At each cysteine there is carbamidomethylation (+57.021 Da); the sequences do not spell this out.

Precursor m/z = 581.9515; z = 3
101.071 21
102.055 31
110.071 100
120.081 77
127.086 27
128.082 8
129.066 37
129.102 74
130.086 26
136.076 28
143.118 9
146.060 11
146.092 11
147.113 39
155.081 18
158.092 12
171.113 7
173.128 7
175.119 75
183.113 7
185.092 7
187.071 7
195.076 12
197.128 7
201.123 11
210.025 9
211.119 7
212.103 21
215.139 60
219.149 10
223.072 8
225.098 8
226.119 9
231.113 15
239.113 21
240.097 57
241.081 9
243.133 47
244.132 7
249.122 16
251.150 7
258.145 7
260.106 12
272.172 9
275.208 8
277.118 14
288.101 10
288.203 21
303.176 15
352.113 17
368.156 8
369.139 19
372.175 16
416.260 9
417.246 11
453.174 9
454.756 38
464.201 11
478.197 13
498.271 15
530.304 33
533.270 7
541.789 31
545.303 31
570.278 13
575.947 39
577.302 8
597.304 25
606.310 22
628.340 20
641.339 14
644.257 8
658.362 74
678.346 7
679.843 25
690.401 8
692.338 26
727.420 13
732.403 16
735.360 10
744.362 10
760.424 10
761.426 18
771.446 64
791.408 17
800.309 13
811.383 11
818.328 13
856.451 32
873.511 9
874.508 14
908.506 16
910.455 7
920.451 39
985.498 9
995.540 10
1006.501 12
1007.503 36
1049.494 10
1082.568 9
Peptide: QQEFESSHLQNLQR - 0.99
Mods: none
Elemental formula: C73H114N24O26
Precursor error: -0.5 ppm
Explained intensity: 47%
Bonds covered: 12 of 13
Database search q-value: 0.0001
From protein: RBBP8 N-terminal-like protein (RBBP8NL, Q8NC74)
Residues: 87-100
Precursor neutral mass: 1742.833 Da
Order not shown by the fragments: none
Peak identities:
110.071: immonium H
120.081: immonium F
175.119: y_1
658.362: y_5
771.446: y_6
240.097: b_2-NH3
575.947: precursor-H2O+++
454.756: y_7++
530.304: y_4
102.055: immonium E
541.789: y_9++
679.843: y_11++
597.304: y_10-H2O++
606.310: y_10++
239.113: b_2-H2O
101.071: a_1
369.139: b_3-NH3
908.506: y_7
249.122: int(EF-CO)
303.176: y_2
498.271: y_8++
277.118: int(EF)
641.339: y_5-NH3
818.328: b_7-H2O
478.197: b_8-H2O++
158.092: y_1-NH3
735.360: y_12-H2O++
995.540: y_8
744.362: y_12++
1082.568: y_9
416.260: y_3
225.098: int(SH)
368.156: b_3-H2O
251.150: int(HL)
533.270: y_9-NH3++
Likely interfering peptide: LEEVM[Oxidation]QELR (2+, m/z 581.79): b_2 243.133, y_2 288.203, b_3 372.175, y_3 417.246, y_4 545.303, y_5 692.338, y_6 791.408, y_7 920.451, y_8 1049.494

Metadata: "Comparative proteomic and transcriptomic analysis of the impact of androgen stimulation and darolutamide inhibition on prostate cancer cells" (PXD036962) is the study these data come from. The sample originates from Homo sapiens. Protease: trypsin. The peptide ions were fragmented by HCD; the mass spectrometer was Q Exactive Plus.